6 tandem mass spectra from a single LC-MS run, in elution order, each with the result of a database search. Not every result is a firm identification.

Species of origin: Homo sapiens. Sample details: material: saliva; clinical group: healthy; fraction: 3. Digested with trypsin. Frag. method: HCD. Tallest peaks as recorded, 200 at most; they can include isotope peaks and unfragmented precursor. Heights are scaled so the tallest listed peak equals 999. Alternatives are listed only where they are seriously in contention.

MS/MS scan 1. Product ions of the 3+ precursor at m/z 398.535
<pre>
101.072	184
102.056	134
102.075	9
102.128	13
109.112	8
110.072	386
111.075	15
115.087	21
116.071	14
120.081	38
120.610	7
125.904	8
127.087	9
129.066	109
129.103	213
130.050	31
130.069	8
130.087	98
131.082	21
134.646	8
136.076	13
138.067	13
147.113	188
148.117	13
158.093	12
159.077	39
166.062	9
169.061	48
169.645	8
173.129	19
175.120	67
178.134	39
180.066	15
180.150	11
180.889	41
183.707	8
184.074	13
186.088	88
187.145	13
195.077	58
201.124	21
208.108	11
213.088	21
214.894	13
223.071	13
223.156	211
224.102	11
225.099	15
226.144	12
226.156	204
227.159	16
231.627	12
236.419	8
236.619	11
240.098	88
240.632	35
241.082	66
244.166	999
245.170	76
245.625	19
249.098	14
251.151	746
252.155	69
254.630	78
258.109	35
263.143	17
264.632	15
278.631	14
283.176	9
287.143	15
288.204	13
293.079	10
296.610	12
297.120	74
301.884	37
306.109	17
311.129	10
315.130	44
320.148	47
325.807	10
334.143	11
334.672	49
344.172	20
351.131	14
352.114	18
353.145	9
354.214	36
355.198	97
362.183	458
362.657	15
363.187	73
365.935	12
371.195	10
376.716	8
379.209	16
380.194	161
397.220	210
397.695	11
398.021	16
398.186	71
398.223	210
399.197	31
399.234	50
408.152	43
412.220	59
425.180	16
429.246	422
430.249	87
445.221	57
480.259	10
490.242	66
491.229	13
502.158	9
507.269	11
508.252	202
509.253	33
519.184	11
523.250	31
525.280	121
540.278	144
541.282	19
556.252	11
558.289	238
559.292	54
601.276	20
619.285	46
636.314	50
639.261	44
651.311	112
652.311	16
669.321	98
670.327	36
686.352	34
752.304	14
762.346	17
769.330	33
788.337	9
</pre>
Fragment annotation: 147.11 -> y1 +K, 244.17 -> y2 +P, 429.25 -> y4 +GQ, 558.29 -> y5 +E, 686.35 -> y6 +Q, 251.15 -> b2 +HL, 380.19 -> b3 +E, 508.25 -> b4 +Q, 254.63 -> b4++, 636.31 -> b5 +Q, 129.10 -> y1-H2O, 130.09 -> y1-NH3, 226.16 -> y2-H2O, 354.21 -> y3-H2O, 355.20 -> y3-NH3, 412.22 -> y4-NH3, 540.28 -> y5-H2O, 669.32 -> y6-NH3, 334.67 -> y6-H2O++, 362.18 -> b3-H2O, 490.24 -> b4-H2O, 491.23 -> b4-NH3, 245.63 -> b4-H2O++, 619.29 -> b5-NH3, 223.16 -> a2, 480.26 -> a4, 158.09 -> internal-GQ-CO, 186.09 -> internal-GQ, 240.10 -> internal-EQ-H2O, 258.11 -> internal-EQ, 297.12 -> internal-QEG-H2O, 315.13 -> internal-QEG, 371.20 -> internal-LEQ, 101.07 -> imm Q, 102.06 -> imm E, 110.07 -> imm H, 102.08 -> imm Q M+1, 111.08 -> imm H M+1, 148.12 -> y1 M+1, 227.16 -> y2-H2O M+1, 245.17 -> y2 M+1, 252.16 -> b2 M+1, 363.19 -> b3-H2O M+1, 430.25 -> y4 M+1, 509.25 -> b4 M+1, 541.28 -> y5-H2O M+1, 559.29 -> y5 M+1, 670.33 -> y6-NH3 M+1
ID: HLEQQEGQPK [very high, 99%]

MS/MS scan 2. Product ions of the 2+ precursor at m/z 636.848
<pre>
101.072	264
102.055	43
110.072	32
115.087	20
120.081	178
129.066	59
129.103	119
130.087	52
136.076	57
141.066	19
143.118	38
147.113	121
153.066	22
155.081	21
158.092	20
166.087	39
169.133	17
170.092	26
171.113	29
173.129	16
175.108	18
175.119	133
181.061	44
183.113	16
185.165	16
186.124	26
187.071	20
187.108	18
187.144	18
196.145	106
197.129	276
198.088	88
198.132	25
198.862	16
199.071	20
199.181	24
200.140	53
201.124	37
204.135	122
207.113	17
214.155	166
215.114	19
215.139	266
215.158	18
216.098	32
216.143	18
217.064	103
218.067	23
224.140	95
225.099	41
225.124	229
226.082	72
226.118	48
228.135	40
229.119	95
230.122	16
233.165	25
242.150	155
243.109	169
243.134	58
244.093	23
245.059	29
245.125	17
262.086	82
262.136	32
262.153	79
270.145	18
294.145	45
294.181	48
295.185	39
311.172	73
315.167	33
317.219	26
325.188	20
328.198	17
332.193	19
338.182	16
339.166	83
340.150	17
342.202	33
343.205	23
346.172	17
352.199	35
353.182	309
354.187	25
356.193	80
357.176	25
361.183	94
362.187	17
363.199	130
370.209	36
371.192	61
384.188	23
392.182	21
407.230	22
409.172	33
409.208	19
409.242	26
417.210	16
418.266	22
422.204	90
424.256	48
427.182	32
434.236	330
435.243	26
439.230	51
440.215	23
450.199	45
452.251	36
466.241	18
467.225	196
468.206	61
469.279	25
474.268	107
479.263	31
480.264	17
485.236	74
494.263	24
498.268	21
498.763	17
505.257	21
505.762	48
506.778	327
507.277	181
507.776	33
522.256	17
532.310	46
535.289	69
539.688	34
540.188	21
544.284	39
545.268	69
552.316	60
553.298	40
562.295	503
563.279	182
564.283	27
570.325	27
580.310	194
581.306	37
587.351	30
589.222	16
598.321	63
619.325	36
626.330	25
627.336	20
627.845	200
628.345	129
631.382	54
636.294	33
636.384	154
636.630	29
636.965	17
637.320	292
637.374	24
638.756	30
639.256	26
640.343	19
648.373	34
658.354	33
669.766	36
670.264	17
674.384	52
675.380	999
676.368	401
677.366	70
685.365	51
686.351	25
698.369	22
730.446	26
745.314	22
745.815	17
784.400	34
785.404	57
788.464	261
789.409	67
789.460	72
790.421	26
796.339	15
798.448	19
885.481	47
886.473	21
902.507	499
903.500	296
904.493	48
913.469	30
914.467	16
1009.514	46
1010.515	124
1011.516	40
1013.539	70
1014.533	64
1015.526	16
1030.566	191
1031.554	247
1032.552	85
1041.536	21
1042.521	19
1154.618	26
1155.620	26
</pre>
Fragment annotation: 175.12 -> y1 +R, 262.15 -> y2 +S, 363.20 -> y3 +T, 434.24 -> y4 +A, 562.30 -> y5 +Q, 675.38 -> y6 +I, 788.46 -> y7 +I, 902.51 -> y8 +N, 1030.57 -> y9 +Q, 243.13 -> b2 +Q(deam)L, 371.19 -> b3 +Q, 485.24 -> b4 +N, 598.32 -> b5 +I, 158.09 -> y1-NH3, 245.13 -> y2-NH3, 346.17 -> y3-NH3, 417.21 -> y4-NH3, 544.28 -> y5-H2O, 545.27 -> y5-NH3, 658.35 -> y6-NH3, 885.48 -> y8-NH3, 1013.54 -> y9-NH3, 506.78 -> y9-H2O++, 225.12 -> b2-H2O, 353.18 -> b3-H2O, 467.23 -> b4-H2O, 468.21 -> b4-NH3, 580.31 -> b5-H2O, 102.06 -> a1, 215.14 -> a2, 570.33 -> a5, 627.85 -> precursor-H2O++, 200.14 -> internal-NI-CO, 214.16 -> internal-LQ-CO, 215.11 -> internal-QN-CO, 228.14 -> internal-NI, 242.15 -> internal-LQ, 243.11 -> internal-QN, 356.19 -> internal-LQN, 469.28 -> internal-LQNI, 101.07 -> imm Q, 215.16 -> internal-LQ-CO M+1, 216.14 -> a2 M+1, 354.19 -> b3-H2O M+1, 435.24 -> y4 M+1, 507.28 -> y9-H2O++ M+1, 507.78 -> y9-H2O++ M+2, 628.35 -> precursor-H2O++ M+1, 789.46 -> y7 M+1
ID: Q(deam)LQNIIQATSR [moderate, 80%]; QLQ(deam)NIIQATSR [very low, 20%]

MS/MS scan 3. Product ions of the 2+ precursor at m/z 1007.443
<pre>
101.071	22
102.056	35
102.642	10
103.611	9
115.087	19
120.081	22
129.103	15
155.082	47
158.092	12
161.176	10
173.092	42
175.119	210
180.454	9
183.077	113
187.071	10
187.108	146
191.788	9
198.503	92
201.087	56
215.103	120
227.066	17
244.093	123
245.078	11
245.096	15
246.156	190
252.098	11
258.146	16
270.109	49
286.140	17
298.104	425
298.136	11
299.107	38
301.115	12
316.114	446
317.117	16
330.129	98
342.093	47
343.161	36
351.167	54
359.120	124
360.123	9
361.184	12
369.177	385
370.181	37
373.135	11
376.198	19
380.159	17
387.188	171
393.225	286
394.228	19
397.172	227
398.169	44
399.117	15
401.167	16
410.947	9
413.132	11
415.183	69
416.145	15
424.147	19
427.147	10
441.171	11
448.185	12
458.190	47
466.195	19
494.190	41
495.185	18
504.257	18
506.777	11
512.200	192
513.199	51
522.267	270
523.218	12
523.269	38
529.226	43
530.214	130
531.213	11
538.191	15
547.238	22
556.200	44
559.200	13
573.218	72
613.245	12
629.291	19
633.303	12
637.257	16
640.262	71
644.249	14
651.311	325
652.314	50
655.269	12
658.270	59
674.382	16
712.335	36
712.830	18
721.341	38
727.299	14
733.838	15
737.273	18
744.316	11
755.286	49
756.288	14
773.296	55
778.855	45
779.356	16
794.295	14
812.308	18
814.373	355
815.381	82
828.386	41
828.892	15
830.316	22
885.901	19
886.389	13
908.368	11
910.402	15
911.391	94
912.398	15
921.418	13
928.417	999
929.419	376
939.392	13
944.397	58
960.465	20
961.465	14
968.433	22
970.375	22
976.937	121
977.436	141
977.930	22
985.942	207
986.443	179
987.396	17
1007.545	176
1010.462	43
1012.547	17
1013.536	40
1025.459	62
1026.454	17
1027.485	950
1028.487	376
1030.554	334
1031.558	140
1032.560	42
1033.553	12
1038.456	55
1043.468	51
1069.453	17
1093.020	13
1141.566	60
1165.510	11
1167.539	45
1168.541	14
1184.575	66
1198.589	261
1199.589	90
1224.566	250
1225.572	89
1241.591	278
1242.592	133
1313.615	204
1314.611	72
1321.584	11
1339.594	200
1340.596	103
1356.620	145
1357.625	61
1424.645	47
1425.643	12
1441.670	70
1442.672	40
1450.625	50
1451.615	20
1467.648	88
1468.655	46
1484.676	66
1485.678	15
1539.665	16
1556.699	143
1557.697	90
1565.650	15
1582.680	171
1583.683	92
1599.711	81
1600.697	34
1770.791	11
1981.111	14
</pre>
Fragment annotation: 175.12 -> y1 +R, 246.16 -> y2 +A, 393.23 -> y3 +F, 522.27 -> y4 +E, 651.31 -> y5 +E, 814.37 -> y6 +Y, 928.42 -> y7 +N, 1027.49 -> y8 +V, 1184.58 -> y9 +R(cit), 1241.59 -> y10 +G, 1356.62 -> y11 +D, 1484.68 -> y12 +Q, 1599.71 -> y13 +D, 201.09 -> b2 +EA, 316.11 -> b3 +D, 415.18 -> b4 +V, 530.21 -> b5 +D, 658.27 -> b6 +Q, 773.30 -> b7 +D, 830.32 -> b8 +G, 987.40 -> b9 +R(cit), 158.09 -> y1-NH3, 376.20 -> y3-NH3, 504.26 -> y4-H2O, 633.30 -> y5-H2O, 910.40 -> y7-H2O, 911.39 -> y7-NH3, 1010.46 -> y8-NH3, 1167.54 -> y9-NH3, 1224.57 -> y10-NH3, 1339.59 -> y11-NH3, 1467.65 -> y12-NH3, 733.84 -> y12-H2O++, 1582.68 -> y13-NH3, 183.08 -> b2-H2O, 298.10 -> b3-H2O, 397.17 -> b4-H2O, 512.20 -> b5-H2O, 640.26 -> b6-H2O, 755.29 -> b7-H2O, 812.31 -> b8-H2O, 970.38 -> b9-NH3, 1069.45 -> b10-NH3, 102.06 -> a1, 173.09 -> a2, 387.19 -> a4, 187.07 -> internal-AD, 187.11 -> internal-DV-CO, 215.10 -> internal-DV, 244.09 -> internal-DQ, 286.14 -> internal-ADV, 301.12 -> internal-QDG, 330.13 -> internal-DVD, 343.16 -> internal-VDQ, 359.12 -> internal-DQD, 401.17 -> internal-ADVD, 416.15 -> internal-DQDG, 458.19 -> internal-DVDQ, 101.07 -> imm Q, 120.08 -> imm F, 245.10 -> internal-DQ M+1, 299.11 -> b3-H2O M+1, 317.12 -> b3 M+1, 360.12 -> internal-DQD M+1, 394.23 -> y3 M+1, 513.20 -> b5-H2O M+1, 523.27 -> y4 M+1, 531.21 -> b5 M+1, 652.31 -> y5 M+1, 756.29 -> b7-H2O M+1, 815.38 -> y6 M+1, 912.40 -> y7-NH3 M+1, 929.42 -> y7 M+1, 1028.49 -> y8 M+1, 1168.54 -> y9-NH3 M+1, 1225.57 -> y10-NH3 M+1, 1242.59 -> y10 M+1, 1340.60 -> y11-NH3 M+1, 1357.63 -> y11 M+1, 1468.66 -> y12-NH3 M+1, 1485.68 -> y12 M+1, 1583.68 -> y13-NH3 M+1
ID: EADVDQDGR(cit)VNYEEFAR [very high, 99%]

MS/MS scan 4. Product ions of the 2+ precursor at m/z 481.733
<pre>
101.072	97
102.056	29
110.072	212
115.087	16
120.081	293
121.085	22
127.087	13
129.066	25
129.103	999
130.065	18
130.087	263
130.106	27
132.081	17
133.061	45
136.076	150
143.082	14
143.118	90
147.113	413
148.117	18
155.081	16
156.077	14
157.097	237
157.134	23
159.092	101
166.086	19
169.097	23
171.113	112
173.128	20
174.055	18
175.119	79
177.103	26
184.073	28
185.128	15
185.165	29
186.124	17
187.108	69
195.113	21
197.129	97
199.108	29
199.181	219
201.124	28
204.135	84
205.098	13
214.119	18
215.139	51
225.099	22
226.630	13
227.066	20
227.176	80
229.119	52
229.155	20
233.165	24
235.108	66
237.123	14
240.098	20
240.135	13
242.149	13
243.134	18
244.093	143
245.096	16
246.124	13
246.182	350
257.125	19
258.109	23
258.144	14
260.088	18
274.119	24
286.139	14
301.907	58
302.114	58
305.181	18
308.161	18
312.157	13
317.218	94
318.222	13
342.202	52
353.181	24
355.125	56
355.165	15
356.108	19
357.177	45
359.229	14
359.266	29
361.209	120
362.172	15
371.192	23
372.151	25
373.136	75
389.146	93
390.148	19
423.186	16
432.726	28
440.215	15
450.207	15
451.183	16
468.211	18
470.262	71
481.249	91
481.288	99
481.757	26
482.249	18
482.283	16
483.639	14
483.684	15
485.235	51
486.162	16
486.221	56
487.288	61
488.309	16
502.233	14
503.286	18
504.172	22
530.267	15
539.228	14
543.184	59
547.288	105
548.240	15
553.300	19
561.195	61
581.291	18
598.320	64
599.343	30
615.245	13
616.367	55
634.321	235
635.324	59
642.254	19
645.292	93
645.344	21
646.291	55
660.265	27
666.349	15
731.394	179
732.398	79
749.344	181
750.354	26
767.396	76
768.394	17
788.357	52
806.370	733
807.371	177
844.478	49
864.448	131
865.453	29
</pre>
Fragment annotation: 147.11 -> y1 +K, 246.18 -> y2 +V, 361.21 -> y3 +D, 547.29 -> y4 +W, 634.32 -> y5 +S, 749.34 -> y6 +D, 806.37 -> y7 +G, 157.10 -> b1 +(carb)-L, 214.12 -> b2 +G, 130.09 -> y1-NH3, 229.16 -> y2-NH3, 530.27 -> y4-NH3, 788.36 -> y7-H2O, 129.10 -> a1, 186.12 -> a2, 246.12 -> internal-SW-CO, 260.09 -> internal-GDS, 274.12 -> internal-SW, 302.11 -> internal-WD, 389.15 -> internal-DSW, 504.17 -> internal-DSWD, 159.09 -> imm W, 130.11 -> a1 M+1, 148.12 -> y1 M+1, 390.15 -> internal-DSW M+1, 635.32 -> y5 M+1, 750.35 -> y6 M+1, 807.37 -> y7 M+1
ID: (carb)-LGDSWDVK [very high, 99%]
Probable second peptide in the scan: LLDQQLDQELVK/3 at m/z 481.27, with 227.18 -> b2, 342.20 -> b3, 359.27 -> y3, 470.26 -> b4, 488.31 -> y4, 598.32 -> b5, 616.37 -> y5, 731.39 -> y6, 844.48 -> y7

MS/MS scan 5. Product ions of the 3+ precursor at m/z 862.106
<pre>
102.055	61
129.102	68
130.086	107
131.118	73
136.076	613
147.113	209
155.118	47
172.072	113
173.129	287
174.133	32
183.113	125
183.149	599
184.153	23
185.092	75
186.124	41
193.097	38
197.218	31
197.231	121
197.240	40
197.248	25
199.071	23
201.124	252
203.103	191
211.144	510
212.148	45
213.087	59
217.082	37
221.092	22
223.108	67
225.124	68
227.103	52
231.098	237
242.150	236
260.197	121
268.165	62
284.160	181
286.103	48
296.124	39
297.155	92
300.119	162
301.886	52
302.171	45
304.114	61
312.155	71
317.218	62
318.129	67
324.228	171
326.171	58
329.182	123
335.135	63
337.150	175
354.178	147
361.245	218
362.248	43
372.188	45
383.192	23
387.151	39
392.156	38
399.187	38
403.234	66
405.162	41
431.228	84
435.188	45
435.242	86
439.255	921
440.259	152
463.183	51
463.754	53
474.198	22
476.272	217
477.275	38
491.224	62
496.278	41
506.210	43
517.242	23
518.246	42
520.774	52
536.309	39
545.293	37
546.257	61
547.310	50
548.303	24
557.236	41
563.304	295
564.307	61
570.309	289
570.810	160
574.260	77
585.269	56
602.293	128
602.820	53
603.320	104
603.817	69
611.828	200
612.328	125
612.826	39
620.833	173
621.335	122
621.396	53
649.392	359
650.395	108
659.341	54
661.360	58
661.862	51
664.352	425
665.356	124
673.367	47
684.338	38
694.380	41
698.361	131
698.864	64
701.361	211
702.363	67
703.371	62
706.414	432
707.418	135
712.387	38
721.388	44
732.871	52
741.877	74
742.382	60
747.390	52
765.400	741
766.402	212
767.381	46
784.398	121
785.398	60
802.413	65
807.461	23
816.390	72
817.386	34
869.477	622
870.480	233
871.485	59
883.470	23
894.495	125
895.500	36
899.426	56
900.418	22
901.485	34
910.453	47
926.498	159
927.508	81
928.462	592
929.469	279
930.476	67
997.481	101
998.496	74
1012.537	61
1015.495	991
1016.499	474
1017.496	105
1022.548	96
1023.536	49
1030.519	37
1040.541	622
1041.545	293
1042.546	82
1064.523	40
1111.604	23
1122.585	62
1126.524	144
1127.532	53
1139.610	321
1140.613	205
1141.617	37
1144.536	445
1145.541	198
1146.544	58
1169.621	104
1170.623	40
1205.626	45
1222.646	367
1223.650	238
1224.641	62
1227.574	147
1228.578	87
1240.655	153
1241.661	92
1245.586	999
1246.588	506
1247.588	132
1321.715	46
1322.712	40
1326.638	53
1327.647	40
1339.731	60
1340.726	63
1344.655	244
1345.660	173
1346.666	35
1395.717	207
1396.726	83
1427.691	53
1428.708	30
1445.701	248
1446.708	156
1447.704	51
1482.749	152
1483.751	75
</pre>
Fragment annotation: 147.11 -> y1 +K, 260.20 -> y2 +L, 361.25 -> y3 +T, 476.27 -> y4 +D, 563.30 -> y5 +S, 664.35 -> y6 +T, 765.40 -> y7 +T, 928.46 -> y8 +Y, 1015.50 -> y9 +S, 1144.54 -> y10 +E, 1245.59 -> y11 +T, 1344.66 -> y12 +V, 1445.70 -> y13 +T, 211.14 -> b2 +PI, 324.23 -> b3 +L, 439.26 -> b4 +D, 536.31 -> b5 +P, 649.39 -> b6 +L, 706.41 -> b7 +G, 869.48 -> b8 +Y, 926.50 -> b9 +G, 1040.54 -> b10 +N, 1139.61 -> b11 +V, 1240.66 -> b12 +T, 1339.73 -> b13 +V, 129.10 -> y1-H2O, 130.09 -> y1-NH3, 545.29 -> y5-H2O, 747.39 -> y7-H2O, 910.45 -> y8-H2O, 997.48 -> y9-H2O, 1126.52 -> y10-H2O, 1227.57 -> y11-H2O, 1326.64 -> y12-H2O, 1427.69 -> y13-H2O, 1064.52 -> y20-H2O++, 1122.59 -> b11-NH3, 1222.65 -> b12-H2O, 1321.72 -> b13-H2O, 183.15 -> a2, 621.40 -> a6, 172.07 -> internal-GN, 173.13 -> internal-VT-CO, 183.11 -> internal-VT-H2O, 185.09 -> internal-DP-CO, 193.10 -> internal-GY-CO, 199.07 -> internal-ES-H2O, 201.12 -> internal-VT, 203.10 -> internal-TT, 213.09 -> internal-DP, 217.08 -> internal-ES, 221.09 -> internal-GY, 231.10 -> internal-TE, 268.17 -> internal-PLG, 284.16 -> internal-TVT-H2O, 286.10 -> internal-TSD-H2O, 300.12 -> internal-TES-H2O, 302.17 -> internal-TVT, 304.11 -> internal-TSD, 318.13 -> internal-TES, 326.17 -> internal-LDP, 335.14 -> internal-YGN, 372.19 -> internal-GNVT, 383.19 -> internal-DPLG, 392.16 -> internal-GYGN, 405.16 -> internal-TTSD, 431.23 -> internal-PLGY, 602.29 -> internal-PLGYGN, 102.06 -> imm E, 136.08 -> imm Y, 174.13 -> internal-VT-CO M+1, 184.15 -> a2 M+1, 212.15 -> b2 M+1, 362.25 -> y3 M+1, 440.26 -> b4 M+1, 477.28 -> y4 M+1, 564.31 -> y5 M+1, 650.40 -> b6 M+1, 665.36 -> y6 M+1, 707.42 -> b7 M+1, 766.40 -> y7 M+1, 870.48 -> b8 M+1, 871.49 -> b8 M+2, 927.51 -> b9 M+1, 929.47 -> y8 M+1, 930.48 -> y8 M+2, 1016.50 -> y9 M+1, 1017.50 -> y9 M+2, 1041.55 -> b10 M+1, 1042.55 -> b10 M+2, 1127.53 -> y10-H2O M+1, 1140.61 -> b11 M+1, 1141.62 -> b11 M+2, 1145.54 -> y10 M+1, 1146.54 -> y10 M+2, 1223.65 -> b12-H2O M+1, 1228.58 -> y11-H2O M+1, 1241.66 -> b12 M+1, 1246.59 -> y11 M+1, 1247.59 -> y11 M+2, 1322.71 -> b13-H2O M+1, 1327.65 -> y12-H2O M+1, 1340.73 -> b13 M+1, 1345.66 -> y12 M+1, 1346.67 -> y12 M+2, 1446.71 -> y13 M+1, 1447.70 -> y13 M+2
ID: PILDPLGYGNVTVTESYTTSDTLK [very high, 99%]

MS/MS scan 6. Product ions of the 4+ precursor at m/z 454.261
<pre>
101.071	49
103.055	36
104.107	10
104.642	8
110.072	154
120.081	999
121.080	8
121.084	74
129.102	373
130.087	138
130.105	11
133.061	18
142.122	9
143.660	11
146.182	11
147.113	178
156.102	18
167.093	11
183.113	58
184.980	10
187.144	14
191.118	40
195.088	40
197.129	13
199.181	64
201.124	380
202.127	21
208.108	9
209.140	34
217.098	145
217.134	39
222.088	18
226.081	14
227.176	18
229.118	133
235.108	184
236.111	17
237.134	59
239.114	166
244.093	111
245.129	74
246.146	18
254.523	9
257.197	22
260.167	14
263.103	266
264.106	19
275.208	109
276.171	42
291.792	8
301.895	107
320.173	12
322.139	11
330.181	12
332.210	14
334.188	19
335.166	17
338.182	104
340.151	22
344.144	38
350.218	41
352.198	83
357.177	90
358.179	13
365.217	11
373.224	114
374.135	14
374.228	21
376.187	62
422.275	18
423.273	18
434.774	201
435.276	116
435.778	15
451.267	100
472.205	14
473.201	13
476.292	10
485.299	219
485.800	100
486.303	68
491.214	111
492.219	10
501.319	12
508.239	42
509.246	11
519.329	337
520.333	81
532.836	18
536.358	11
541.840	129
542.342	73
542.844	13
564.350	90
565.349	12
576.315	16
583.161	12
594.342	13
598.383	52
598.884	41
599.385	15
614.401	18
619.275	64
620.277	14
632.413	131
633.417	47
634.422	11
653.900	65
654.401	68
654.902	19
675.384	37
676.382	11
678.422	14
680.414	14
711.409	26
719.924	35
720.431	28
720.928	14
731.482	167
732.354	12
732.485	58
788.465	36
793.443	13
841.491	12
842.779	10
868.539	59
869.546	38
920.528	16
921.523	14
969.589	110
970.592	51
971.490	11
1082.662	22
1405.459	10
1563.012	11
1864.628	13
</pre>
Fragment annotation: 147.11 -> y1 +K, 275.21 -> y2 +K, 422.28 -> y3 +F, 519.33 -> y4 +P, 260.17 -> y4++, 632.41 -> y5 +L, 731.48 -> y6 +V, 868.54 -> y7 +H, 434.77 -> y7++, 969.59 -> y8 +T, 485.30 -> y8++, 1082.66 -> y9 +I, 541.84 -> y9++, 598.38 -> y10++ +L, 719.92 -> y12++ +DQ, 263.10 -> b2 +FD, 376.19 -> b3 +L, 491.21 -> b4 +D, 619.28 -> b5 +Q, 732.35 -> b6 +L, 129.10 -> y1-H2O, 130.09 -> y1-NH3, 257.20 -> y2-H2O, 501.32 -> y4-H2O, 476.29 -> y8-H2O++, 532.84 -> y9-H2O++, 653.90 -> y11-NH3++, 711.41 -> y12-NH3++, 473.20 -> b4-H2O, 235.11 -> a2, 199.18 -> internal-LI-CO, 201.12 -> internal-DL-CO, 209.14 -> internal-HV-CO, 217.13 -> internal-PF-CO, 227.18 -> internal-LI, 229.12 -> internal-DL, 237.13 -> internal-HV, 239.11 -> internal-TH, 244.09 -> internal-DQ, 245.13 -> internal-PF, 276.17 -> internal-FK, 320.17 -> internal-THV-H2O, 334.19 -> internal-ITH-H2O, 338.18 -> internal-THV, 344.14 -> internal-DLD, 350.22 -> internal-HVL, 352.20 -> internal-ITH, 357.18 -> internal-LDQ, 373.22 -> internal-PFK, 451.27 -> internal-ITHV, 472.21 -> internal-DLDQ, 101.07 -> imm Q, 110.07 -> imm H, 120.08 -> imm F, 121.08 -> imm F M+1, 130.11 -> y1-H2O M+1, 202.13 -> internal-DL-CO M+1, 236.11 -> a2 M+1, 264.11 -> b2 M+1, 358.18 -> internal-LDQ M+1, 374.23 -> internal-PFK M+1, 435.28 -> y7++ M+1, 435.78 -> y7++ M+2, 485.80 -> y8++ M+1, 486.30 -> y8++ M+2, 492.22 -> b4 M+1, 520.33 -> y4 M+1, 542.34 -> y9++ M+1, 542.84 -> y9++ M+2, 598.88 -> y10++ M+1, 599.39 -> y10++ M+2, 620.28 -> b5 M+1, 633.42 -> y5 M+1, 634.42 -> y5 M+2, 654.40 -> y11-NH3++ M+1, 654.90 -> y11-NH3++ M+2, 720.43 -> y12++ M+1, 720.93 -> y12++ M+2, 732.49 -> y6 M+1, 869.55 -> y7 M+1, 970.59 -> y8 M+1
ID: FDLDQLITHVLPFKK [very high, 99%]